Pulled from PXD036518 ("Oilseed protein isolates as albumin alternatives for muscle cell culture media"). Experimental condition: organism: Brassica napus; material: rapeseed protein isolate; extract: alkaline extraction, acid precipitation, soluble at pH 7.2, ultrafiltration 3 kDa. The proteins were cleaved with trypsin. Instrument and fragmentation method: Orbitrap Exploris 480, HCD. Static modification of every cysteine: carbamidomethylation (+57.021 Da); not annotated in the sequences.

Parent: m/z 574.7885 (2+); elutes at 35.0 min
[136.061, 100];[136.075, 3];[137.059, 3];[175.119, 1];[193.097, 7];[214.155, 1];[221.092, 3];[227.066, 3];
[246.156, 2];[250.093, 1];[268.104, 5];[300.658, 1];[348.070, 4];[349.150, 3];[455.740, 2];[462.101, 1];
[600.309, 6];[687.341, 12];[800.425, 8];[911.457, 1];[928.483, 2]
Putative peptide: GYQISPQEAR
Match confidence: confident, 99%
Other possibilities: none in contention
Matched intensity: 30%; Backbone bonds with an ion: 6 of 9; Precursor neutral mass: 1147.562 Da; Termini: one end was not made by the enzyme; Order not fixed by the main ion series: G1-Y2, P6-E8
Peak identities: y6+ (687.341), y7+ (800.425), a2+ (193.097), y5+ (600.309), b3+ (349.150), immonium Y (136.075), b2+ (221.092), y8+ (928.483), y8-H2O++ (455.740), y2+ (246.156), y5++ (300.658), y1+ (175.119), y8-NH3+ (911.457)